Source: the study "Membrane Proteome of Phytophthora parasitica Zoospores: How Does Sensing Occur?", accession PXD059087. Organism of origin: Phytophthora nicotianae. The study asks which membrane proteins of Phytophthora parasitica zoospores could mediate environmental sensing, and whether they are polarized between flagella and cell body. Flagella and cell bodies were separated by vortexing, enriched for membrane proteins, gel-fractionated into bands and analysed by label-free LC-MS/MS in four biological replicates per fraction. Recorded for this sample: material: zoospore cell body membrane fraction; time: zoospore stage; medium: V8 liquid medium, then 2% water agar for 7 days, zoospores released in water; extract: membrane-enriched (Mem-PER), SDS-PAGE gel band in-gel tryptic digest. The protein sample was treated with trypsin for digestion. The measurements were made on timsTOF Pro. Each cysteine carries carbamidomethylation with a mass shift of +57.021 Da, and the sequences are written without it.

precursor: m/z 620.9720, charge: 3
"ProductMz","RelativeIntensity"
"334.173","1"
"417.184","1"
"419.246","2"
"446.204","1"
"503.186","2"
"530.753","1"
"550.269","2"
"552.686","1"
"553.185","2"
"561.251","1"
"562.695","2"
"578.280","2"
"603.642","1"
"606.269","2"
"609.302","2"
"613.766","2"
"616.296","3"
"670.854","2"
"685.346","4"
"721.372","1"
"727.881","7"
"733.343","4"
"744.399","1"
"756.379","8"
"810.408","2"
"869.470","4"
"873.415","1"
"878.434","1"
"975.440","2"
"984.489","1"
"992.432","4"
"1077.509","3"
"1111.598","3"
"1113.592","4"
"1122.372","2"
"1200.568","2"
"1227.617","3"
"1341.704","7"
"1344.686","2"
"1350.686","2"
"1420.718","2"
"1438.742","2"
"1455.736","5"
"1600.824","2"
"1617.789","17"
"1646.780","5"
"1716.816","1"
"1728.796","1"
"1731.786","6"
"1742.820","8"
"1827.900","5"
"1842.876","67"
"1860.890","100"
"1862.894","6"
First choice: ENYNLDKDIAEHLMR - very strong
Modified residues: none | Error: +5.7 ppm | From protein: Glycerol-3-phosphate dehydrogenase (AM587_10005591, W2GX94) | Observed mass: 1859.894 Da
Fragment assignments: y3 = 419.25 | y5 = 685.35 | y6 = 756.38 | y7 = 869.47 | y8 = 984.49 | y10 = 1227.62 | y11++ = 670.85 | y12++ = 727.88 | y13 = 1617.79 | b8 = 992.43 | y5-H2O++ = 334.17 | b4-H2O = 503.19 | precursor = 1860.89